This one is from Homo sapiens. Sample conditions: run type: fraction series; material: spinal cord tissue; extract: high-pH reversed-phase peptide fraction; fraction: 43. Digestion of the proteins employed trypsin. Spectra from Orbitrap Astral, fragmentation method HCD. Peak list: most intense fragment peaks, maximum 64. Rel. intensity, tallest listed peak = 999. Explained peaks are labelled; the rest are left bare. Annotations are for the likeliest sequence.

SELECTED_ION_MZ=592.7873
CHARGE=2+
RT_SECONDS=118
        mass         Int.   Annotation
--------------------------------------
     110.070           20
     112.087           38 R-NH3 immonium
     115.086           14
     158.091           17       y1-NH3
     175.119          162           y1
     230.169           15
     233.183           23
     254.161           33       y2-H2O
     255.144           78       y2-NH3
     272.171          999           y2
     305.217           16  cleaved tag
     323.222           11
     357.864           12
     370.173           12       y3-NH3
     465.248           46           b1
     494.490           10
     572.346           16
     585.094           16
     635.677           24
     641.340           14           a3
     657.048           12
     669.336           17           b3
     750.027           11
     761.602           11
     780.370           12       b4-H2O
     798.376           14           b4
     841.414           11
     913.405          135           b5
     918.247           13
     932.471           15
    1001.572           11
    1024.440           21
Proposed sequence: (tmtpro)-C(cam)GFEDPR
Match probability: 98%
Mods: a TMTpro tag on the N-terminus and carbamidomethylation on C1; Precursor mass error: -1.4 ppm; Bond coverage: 5 of 6; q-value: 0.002; Protein match: Plectin (PLEC, Q15149); Protein positions: 4494-4500; Taxon: Homo sapiens; Observed mass: 1183.560 Da; Specificity: one end was not made by the enzyme